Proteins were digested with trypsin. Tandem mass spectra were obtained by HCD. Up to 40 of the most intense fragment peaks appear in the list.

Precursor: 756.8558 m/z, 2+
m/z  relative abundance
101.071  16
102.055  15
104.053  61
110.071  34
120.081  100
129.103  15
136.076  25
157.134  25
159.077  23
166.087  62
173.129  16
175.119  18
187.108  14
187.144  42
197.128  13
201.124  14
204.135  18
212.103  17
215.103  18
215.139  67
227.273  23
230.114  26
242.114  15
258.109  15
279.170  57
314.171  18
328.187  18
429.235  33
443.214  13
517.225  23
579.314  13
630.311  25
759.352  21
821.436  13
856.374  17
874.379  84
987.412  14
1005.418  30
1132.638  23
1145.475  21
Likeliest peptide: ASTQELEDMASALF
Probability correct: 90%
Mods: none
Theoretical neutral mass: 1511.6814 Da
Specificity: one end was not made by the enzyme
Annotation:
101.071	imm Q
102.055	imm E
104.053	imm M
120.081	imm F
159.077	b2
166.087	y1
212.103	internal TQ-H2O
230.114	internal TQ
242.114	b3-H2O
258.109	internal QE
279.170	y2
517.225	b5
630.311	b6
759.352	b7
856.374	b8-H2O
874.379	b8
987.412	b9-H2O
1005.418	b9
1145.475	b11-H2O